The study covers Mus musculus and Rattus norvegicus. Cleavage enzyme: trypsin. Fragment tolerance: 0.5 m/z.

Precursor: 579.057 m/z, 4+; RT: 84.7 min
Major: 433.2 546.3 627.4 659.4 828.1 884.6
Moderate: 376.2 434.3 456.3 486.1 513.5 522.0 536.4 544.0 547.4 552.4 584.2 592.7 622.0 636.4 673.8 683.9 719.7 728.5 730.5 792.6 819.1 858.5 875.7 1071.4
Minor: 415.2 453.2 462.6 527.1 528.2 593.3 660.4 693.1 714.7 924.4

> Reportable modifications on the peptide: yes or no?
The answer is no.

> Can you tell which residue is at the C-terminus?
Lysine, i.e. K.

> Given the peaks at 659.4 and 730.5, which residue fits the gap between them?
The residue mass of alanine (A) is 71.0, which matches the gap of 71.1.

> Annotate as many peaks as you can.
y4 at 376.2 | y5 at 433.2 | y6 at 546.3 | y7 at 659.4 | y8 at 730.5 | y9 at 858.5 | y11++ at 522.0 | y13++ at 622.0 | y21+++ at 714.7 | b9 at 924.4 | b9++ at 462.6 | b10 at 1071.4 | b10++ at 536.4 | b11++ at 592.7 | b12++ at 636.4 | b13++ at 693.1 | b14++ at 728.5 | b15++ at 792.6 | b16++ at 828.1 | b17++ at 884.6 | y5-H2O at 415.2 | b12-H2O++ at 627.4 | b13-H2O++ at 683.9 | b16-H2O++ at 819.1 | y5 iso1 at 434.3 | y6 iso1 at 547.4 | y7 iso1 at 660.4

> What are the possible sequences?
DGADIHSDLFISIAQAILGGTAK
Assignment confidence: 0.99
Other candidates: n/a